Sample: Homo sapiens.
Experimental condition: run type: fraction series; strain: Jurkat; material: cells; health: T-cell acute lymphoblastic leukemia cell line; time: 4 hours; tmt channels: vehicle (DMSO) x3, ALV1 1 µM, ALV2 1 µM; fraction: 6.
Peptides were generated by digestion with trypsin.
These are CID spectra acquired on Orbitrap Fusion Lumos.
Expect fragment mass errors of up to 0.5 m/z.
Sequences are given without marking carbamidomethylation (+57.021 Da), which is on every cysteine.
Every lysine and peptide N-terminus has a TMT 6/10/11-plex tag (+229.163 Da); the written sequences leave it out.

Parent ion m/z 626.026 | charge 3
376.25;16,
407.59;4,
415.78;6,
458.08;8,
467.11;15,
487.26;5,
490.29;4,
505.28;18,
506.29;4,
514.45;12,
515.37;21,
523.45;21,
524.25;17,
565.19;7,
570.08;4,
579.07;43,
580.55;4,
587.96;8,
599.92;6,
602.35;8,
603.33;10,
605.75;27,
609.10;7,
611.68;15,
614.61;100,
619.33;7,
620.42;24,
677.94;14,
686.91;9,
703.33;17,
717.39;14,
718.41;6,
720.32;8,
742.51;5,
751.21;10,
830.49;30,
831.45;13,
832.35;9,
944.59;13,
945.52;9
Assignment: LFIGGLNT[Dehydrated]ETNEK
Reliability: 0.85
Formula: C79[13C]8H140N18[15N]2O25 | Explained intensity: 46% | Cleavages seen: 10 of 12
Assigned peaks:
mz,ion
579.07,b9++
830.49,b6
505.28,y2
703.33,y4-NH3
376.25,y1
467.11,y6++
717.39,b5
944.59,b7
514.45,b8++
751.21,b12++
603.33,b3
945.52,b7 M+1
602.35,y3-NH3
720.32,y4
619.33,y3
599.92,y9-H2O++
718.41,b5 M+1
415.78,b6++
487.26,y2-H2O
506.29,y2 M+1
490.29,b2
580.55,y8++